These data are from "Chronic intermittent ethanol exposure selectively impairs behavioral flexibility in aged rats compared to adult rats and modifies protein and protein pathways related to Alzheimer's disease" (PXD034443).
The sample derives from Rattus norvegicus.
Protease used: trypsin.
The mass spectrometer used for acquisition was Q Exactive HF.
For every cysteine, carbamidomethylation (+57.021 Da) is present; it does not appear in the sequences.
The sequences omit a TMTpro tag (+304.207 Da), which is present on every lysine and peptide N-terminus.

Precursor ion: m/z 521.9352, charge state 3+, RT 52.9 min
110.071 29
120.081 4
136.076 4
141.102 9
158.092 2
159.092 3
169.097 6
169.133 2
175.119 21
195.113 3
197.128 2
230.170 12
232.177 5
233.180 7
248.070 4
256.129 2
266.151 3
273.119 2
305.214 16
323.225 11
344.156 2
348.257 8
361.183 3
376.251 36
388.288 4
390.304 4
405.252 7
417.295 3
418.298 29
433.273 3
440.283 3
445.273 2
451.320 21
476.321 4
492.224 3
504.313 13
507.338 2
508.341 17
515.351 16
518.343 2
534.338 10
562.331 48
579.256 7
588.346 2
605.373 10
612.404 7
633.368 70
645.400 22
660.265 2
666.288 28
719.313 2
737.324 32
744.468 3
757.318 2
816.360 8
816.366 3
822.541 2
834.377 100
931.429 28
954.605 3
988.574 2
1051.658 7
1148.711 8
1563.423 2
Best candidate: AWAPPASSMADR
Assignment confidence: 99%
Other contenders: nothing close
Modified residues: only the fixed ones
Chemical formula: C62[13C]7H107N17[15N]2O20S
Calculated mass: 1562.7836 Da
Error: +0.1 ppm
Intensity explained: 62%
Bond coverage: 10 of 11
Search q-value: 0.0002
Taxon: Rattus norvegicus
Neutral mass: 1562.784 Da
Order taken from the database: A10-D11
Fragment annotation:
internal AP-CO	141.102
y1-NH3	158.092
immonium W	159.092
internal AP	169.097
y1	175.119
internal PP	195.113
internal PAS	256.129
internal APP	266.151
y2-NH3	273.119
tag ion	305.214
y3-NH3	344.156
a1	348.257
y3	361.183
b1	376.251
y4	492.224
a2	534.338
b2	562.331
y5	579.256
a3	605.373
b3	633.368
y6	666.288
y7-H2O	719.313
y7	737.324
y8-H2O	816.366
y8	834.377
y9	931.429